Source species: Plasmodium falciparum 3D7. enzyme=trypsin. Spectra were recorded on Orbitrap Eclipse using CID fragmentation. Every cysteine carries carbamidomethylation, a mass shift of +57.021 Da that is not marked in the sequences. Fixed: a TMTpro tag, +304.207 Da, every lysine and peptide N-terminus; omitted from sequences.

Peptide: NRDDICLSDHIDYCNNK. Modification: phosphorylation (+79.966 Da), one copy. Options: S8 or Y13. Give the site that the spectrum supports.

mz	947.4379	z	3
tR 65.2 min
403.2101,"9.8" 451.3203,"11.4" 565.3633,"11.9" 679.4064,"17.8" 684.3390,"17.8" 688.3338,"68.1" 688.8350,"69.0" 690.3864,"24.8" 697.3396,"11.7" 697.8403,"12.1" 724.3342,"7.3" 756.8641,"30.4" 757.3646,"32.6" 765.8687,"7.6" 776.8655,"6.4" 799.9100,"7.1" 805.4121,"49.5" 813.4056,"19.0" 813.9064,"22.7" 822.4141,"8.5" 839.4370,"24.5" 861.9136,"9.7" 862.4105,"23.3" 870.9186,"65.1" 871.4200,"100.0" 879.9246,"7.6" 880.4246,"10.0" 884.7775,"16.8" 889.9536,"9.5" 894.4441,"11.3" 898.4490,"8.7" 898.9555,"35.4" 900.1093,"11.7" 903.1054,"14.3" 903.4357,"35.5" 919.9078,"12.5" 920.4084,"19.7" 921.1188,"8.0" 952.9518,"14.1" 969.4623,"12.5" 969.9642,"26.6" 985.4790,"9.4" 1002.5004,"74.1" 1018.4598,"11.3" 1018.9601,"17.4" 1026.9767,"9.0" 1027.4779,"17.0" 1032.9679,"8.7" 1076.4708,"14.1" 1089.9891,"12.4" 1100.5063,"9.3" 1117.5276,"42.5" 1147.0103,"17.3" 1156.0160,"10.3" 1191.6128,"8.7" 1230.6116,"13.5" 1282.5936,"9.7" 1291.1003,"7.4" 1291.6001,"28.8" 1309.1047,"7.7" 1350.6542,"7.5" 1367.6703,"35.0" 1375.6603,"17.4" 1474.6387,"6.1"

Ion evidence (y5 at 1002.5004, y6 at 1117.5276 and y8 at 1367.6703) fits S8, not Y13. S8 carries the modification: NRDDICLS(ph)DHIDYCNNK.

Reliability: 99%
Identified fragments: b4^2 403.2101, y1 451.3203, y2 565.3633, y3 679.4064, y8^2 684.3390, b9-98^2 688.3338, b9-98^2 M+1 688.8350, b3 690.3864, b10-98^2 756.8641, b10-98^2 M+1 757.3646, b4 805.4121, b11-98^2 813.4056, b11-98^2 M+1 813.9064, y4-17 822.4141, y4 839.4370, b12-98^2 870.9186, b12-98^2 M+1 871.4200, b12^2 919.9078, b12^2 M+1 920.4084, y13-98^2 969.4623, y13-98^2 M+1 969.9642, y5-17 985.4790, y5 1002.5004, y13^2 1018.4598, y13^2 M+1 1018.9601, y14-98^2 1026.9767, y14-98^2 M+1 1027.4779, y6-17 1100.5063, y6 1117.5276, b7 1191.6128, y7 1230.6116, y8-17 1350.6542, y8 1367.6703, b9-98 1375.6603